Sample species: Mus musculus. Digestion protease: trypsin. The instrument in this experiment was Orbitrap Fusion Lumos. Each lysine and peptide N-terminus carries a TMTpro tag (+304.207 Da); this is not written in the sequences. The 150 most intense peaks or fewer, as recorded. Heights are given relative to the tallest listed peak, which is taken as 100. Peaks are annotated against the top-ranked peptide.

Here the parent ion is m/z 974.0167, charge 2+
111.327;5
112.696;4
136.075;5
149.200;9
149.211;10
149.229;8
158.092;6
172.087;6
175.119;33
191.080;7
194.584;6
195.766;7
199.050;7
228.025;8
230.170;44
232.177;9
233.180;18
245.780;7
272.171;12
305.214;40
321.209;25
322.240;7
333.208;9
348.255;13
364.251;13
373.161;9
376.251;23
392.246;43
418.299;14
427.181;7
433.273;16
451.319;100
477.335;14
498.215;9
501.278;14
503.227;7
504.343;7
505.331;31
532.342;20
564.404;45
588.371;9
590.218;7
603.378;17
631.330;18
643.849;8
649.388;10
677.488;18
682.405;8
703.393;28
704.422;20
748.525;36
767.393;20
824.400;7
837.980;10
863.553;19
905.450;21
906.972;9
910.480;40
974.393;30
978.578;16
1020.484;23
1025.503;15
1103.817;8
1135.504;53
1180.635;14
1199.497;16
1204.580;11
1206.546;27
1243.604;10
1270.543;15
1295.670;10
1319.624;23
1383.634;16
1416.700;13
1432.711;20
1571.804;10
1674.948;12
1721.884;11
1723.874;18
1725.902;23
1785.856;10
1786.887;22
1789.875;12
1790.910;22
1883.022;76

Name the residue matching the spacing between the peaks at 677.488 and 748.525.
It works out to 71.037, which fits alanine (A) (residue mass 71.037).

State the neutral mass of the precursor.
(m/z − 1.00728) × 2 = 1946.019 Da.

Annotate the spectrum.
y1 +K: 451.319
y2 +L: 564.404
y3 +L: 677.488
y4 +A: 748.525
y5 +D: 863.553
y6 +D: 978.578
y8 +SD: 1180.635
y9 +D: 1295.670
b1 +S: 392.246
b2 +L: 505.331
b4 +M(+15.99)D: 767.393
b8: 1199.497
b9 +A: 1270.543
b10 +L: 1383.634
b3-CH4SO: 588.371
b4-CH4SO: 703.393
b6-CH4SO: 905.450
b7-CH4SO: 1020.484
b8-CH4SO: 1135.504
b9-CH4SO: 1206.546
b10-CH4SO: 1319.624
b11-CH4SO: 1432.711
a1: 364.251
a2: 477.335
intact tag: 305.214

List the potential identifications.
SLM(+15.99)DSDDDALLK, probability 0.99

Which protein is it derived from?
Short-chain dehydrogenase/reductase 3 (Dhrs3, O88876), residues 131 to 142.